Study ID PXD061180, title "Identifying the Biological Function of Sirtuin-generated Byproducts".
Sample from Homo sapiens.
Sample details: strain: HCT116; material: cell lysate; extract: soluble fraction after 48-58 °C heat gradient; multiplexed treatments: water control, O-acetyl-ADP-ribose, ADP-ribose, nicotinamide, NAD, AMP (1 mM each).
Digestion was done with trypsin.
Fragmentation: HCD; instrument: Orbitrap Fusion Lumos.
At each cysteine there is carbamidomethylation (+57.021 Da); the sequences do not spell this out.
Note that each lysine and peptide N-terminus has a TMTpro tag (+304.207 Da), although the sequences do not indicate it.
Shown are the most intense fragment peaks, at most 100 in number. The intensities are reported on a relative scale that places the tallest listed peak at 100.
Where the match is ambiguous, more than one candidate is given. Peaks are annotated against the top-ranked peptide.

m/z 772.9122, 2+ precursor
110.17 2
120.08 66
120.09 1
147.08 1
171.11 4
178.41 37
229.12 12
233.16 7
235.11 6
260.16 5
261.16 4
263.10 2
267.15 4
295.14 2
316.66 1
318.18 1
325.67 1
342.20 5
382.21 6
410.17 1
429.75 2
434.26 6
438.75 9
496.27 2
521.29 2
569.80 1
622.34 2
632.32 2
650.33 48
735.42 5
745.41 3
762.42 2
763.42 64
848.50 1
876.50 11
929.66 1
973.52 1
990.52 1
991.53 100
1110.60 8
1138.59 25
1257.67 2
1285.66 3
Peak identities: imm(F) 120.08; y2 147.08; int(LG) 171.11; int(ID) 229.12; int(FL-CO) 233.16; int(DF-CO) 235.11; y3 260.16; int(FL) 261.16; int(DF) 263.10; int(FF-CO) 267.15; int(FF) 295.14; int(FLG) 318.18; int(IID) 342.20; int(DFF) 410.17; b1 434.26; b2 521.29; a3 622.34; b3-H2O 632.32; b3 650.33; a4 735.42; b4-H2O 745.41; b4 763.42; a5 848.50; b5 876.50; b6-H2O 973.52; b6 991.53; a7 1110.60; b7 1138.59; a8 1257.67; b8 1285.66
Sequence: ESEIIDFFLGA
Conf.: 99%
Error: +0.2 ppm
Intensity explained: 86%
Cleavages seen: 9 of 10
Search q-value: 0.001
Organism: Homo sapiens
Observed mass: 1543.810 Da
Residues the ladder does not order: G10-A11